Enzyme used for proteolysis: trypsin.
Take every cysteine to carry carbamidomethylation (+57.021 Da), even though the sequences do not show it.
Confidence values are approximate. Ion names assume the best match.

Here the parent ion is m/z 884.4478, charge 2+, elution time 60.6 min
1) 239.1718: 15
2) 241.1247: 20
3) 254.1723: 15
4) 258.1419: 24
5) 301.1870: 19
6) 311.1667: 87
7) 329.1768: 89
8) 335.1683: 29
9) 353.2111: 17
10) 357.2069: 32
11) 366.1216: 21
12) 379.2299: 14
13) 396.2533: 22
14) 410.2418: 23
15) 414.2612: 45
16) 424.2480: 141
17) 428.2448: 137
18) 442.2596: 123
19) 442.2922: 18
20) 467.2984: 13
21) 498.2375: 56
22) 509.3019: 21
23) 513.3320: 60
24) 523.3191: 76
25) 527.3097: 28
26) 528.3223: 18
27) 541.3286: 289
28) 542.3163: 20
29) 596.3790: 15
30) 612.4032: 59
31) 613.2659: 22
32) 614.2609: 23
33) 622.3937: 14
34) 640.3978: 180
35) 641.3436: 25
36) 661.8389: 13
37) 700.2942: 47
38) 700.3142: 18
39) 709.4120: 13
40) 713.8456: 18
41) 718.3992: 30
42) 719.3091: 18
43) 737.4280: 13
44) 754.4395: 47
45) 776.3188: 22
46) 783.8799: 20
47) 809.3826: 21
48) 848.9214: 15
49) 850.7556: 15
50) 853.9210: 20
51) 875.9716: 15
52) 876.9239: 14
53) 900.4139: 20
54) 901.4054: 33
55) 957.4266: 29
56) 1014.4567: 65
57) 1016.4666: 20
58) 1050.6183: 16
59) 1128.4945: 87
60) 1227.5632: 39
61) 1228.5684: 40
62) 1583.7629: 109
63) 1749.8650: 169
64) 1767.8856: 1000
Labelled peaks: 258.1419: internal IGS | 301.1870: a4+ | 311.1667: b4-H2O+ | 329.1768: b4+ | 335.1683: y3+ | 424.2480: b5-H2O+ | 442.2596: b5+ | 498.2375: y4+ | 513.3320: a6+ | 523.3191: b6-H2O+ | 541.3286: b6+ | 612.4032: a7+ | 613.2659: y5+ | 622.3937: b7-H2O+ | 640.3978: b7+ | 700.2942: y6+ | 737.4280: b8-NH3+ | 754.4395: b8+ | 783.8799: y16-NH3++ | 848.9214: y17++ | 900.4139: y8+ | 957.4266: y9+ | 1014.4567: y10+ | 1128.4945: y11+ | 1227.5632: y12+ | 1228.5684: y12+ 13C | 1583.7629: y16+ | 1767.8856: parent+
Candidate: AIGSLVVNGGSISDYMGK
Reliability: firm
Other contenders: none
Modifications: none
Intensity explained: 74%
Bonds covered: 13 of 17